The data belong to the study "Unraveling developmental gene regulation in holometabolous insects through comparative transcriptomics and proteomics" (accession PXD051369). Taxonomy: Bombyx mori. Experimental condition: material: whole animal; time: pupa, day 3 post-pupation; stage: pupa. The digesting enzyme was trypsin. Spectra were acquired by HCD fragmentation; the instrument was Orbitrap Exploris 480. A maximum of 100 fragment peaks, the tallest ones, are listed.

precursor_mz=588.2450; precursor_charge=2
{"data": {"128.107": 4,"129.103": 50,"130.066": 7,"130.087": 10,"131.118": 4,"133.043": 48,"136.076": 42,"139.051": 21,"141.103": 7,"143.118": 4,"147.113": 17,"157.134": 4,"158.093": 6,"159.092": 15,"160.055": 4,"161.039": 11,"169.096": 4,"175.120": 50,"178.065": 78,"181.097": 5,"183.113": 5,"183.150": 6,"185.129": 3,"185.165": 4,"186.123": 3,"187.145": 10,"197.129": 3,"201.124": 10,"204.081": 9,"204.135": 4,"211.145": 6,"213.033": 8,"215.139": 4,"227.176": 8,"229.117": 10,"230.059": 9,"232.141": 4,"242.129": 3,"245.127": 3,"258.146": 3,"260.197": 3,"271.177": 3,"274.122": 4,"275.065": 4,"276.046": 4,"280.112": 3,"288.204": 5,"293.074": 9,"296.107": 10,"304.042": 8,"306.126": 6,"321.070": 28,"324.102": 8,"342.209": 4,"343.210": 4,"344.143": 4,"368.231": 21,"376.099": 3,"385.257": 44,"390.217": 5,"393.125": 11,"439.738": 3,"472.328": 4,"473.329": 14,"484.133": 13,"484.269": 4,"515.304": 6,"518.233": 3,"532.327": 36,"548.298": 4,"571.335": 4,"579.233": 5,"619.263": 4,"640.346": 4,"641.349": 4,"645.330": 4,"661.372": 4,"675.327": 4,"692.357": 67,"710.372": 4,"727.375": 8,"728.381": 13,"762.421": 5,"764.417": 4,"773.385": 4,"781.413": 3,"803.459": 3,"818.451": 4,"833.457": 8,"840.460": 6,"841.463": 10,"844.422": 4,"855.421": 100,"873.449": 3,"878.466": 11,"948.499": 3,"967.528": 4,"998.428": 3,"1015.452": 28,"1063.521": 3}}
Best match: C(cam)C(cam)YC(cam)FPLR 0.99
PTMs: carbamidomethylation on C1, carbamidomethylation on C2 and carbamidomethylation on C4
Theoretical neutral mass: 1174.4722 Da
Precursor mass error: +2.8 ppm
Share of listed intensity explained: 49%
Cleavages seen: 7 of 7
Protein match: Uncharacterized protein (101737807, A0A8R1WFK5)
Fragment annotation:
| m/z | ion |
|---|---|
| 855.421 | y6 |
| 692.357 | y5 |
| 175.120 | y1 |
| 133.043 | a1 |
| 385.257 | y3 |
| 136.076 | imm Y |
| 532.327 | y4 |
| 321.070 | b2 |
| 1015.452 | y7 |
| 368.231 | y3-17 |
| 484.133 | b3 |
| 296.107 | internal-C(cam)Y-28 |
| 293.074 | a2 |
| 324.102 | internal-C(cam)Y |
| 158.093 | y1-17 |
| 183.150 | internal-PL-28 |
| 211.145 | internal-PL |
| 515.304 | y4-17 |
| 288.204 | y2 |
| 675.327 | y5-17 |
| 245.127 | internal-FP |
| 271.177 | y2-17 |
| 998.428 | y7-17 |
Looks chimeric with: LDDATLSAWGK, charge 2, m/z 588.80; its peaks: y1 147.113, y2 204.135, b2 229.117, y3 390.217, y6 661.372, y7 762.421, y8 833.457